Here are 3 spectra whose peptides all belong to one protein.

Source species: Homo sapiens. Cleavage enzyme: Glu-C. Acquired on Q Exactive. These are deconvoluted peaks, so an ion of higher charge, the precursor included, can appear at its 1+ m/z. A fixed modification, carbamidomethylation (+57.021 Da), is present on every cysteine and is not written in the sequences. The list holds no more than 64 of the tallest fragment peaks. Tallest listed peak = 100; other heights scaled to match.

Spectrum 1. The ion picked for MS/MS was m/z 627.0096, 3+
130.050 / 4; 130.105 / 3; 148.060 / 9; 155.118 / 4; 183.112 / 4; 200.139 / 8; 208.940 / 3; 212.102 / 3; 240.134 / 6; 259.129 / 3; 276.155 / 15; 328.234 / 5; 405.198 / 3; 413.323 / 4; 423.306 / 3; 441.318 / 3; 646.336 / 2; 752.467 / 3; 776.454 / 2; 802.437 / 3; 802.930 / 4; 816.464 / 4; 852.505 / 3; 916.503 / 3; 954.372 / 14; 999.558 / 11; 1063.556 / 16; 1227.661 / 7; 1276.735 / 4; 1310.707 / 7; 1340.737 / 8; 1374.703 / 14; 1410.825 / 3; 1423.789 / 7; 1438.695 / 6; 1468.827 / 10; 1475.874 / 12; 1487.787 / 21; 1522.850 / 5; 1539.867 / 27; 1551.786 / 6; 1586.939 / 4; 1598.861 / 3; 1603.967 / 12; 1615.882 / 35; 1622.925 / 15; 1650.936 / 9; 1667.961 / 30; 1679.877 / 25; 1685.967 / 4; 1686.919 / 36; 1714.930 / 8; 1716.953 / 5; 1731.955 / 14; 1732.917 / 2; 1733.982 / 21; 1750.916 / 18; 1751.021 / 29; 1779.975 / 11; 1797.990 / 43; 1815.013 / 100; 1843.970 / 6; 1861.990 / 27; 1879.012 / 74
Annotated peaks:
y1-18	130.05
y1	148.06
b2-17	183.11
b2	200.14
y2-17	259.13
y2	276.16
b3	328.23
y3	405.20
a4	413.32
b4-18	423.31
b4	441.32
y10(2+)	646.34
b7-64	752.47
b13(2+)	802.44
b7	816.46
y8-64	999.56
y8	1063.56
y10-64	1227.66
y11-64	1374.70
b12-64	1410.83
y11	1438.70
y12-64	1487.79
b13-64	1539.87
y12	1551.79
y13-64	1615.88
b14-64	1667.96
y13	1679.88
y14-64	1686.92
b14-17	1714.93
b14	1731.96
y14-18	1732.92
y14	1750.92
precursor	1879.01
Top candidate: KAKIM[Oxidation]LDNM[Oxidation]RKLEKE
Probability correct: 99%

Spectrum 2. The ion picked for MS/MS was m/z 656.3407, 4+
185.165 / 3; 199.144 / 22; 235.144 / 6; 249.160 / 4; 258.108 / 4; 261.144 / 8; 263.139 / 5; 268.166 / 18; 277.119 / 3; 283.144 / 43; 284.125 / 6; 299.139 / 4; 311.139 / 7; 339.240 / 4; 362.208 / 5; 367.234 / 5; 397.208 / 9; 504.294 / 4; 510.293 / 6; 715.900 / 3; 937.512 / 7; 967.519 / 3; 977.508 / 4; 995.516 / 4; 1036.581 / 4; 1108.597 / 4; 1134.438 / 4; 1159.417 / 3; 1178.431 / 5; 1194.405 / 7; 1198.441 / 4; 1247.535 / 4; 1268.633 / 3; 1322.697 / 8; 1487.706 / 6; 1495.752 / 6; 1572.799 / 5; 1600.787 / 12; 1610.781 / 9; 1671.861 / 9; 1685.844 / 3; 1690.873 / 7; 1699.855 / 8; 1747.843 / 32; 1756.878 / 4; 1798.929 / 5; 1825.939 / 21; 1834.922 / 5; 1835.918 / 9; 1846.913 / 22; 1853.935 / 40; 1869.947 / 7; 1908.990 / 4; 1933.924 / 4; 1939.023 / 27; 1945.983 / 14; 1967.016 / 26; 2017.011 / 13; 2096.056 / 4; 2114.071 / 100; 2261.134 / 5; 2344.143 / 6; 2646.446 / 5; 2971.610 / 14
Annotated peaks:
b2	199.14
y2	261.14
int PAV	268.17
b3	362.21
int PAVV	367.23
int PAVVH	504.29
y10	1268.63
y12	1495.75
y13	1610.78
y14	1747.84
y15	1846.91
y16	1945.98
y17	2017.01
y18-18	2096.06
y18	2114.07
y19	2261.13
Top candidate: VVYFPAVVHDNLGERLKCTYIE
Probability correct: 99%

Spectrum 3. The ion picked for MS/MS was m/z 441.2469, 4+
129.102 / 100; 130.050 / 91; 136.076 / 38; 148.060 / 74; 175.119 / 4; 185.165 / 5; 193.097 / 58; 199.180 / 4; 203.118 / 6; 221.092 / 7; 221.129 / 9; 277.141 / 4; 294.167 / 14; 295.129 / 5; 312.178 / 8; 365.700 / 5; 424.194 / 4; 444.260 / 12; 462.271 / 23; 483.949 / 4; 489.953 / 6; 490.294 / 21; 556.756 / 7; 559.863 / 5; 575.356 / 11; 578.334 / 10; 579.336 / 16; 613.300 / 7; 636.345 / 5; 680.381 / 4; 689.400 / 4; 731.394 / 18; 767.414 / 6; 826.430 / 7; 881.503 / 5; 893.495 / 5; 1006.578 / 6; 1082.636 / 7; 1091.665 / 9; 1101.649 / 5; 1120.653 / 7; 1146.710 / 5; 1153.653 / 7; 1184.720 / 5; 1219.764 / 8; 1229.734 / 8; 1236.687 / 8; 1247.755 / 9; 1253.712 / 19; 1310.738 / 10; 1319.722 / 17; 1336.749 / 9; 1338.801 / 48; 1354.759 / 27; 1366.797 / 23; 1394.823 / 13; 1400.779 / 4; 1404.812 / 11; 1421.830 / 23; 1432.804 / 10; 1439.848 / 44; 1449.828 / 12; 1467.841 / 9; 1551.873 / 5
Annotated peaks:
y1-18	130.05
Imm-Y	136.08
y1	148.06
a2	193.10
b2	221.09
y2	295.13
b4-18	444.26
b4	462.27
b13(3+)	489.95
b5	575.36
b6	689.40
b11-17	1236.69
b11	1253.71
a12	1338.80
b12	1366.80
a13	1439.85
b13-18	1449.83
b13	1467.84
Top candidate: GYKLLNKHKGNITFE
Probability correct: 99%

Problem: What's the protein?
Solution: Secernin-3 (SCRN3, Q0VDG4).

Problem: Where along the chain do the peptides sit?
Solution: VVYFPAVVHDNLGERLKCTYIE (37-58), GYKLLNKHKGNITFE (243-257), KAKIMLDNMRKLEKE (366-380).

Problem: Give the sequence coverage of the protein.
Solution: Residues covered: 52; residues in the protein: 424; coverage: 12%.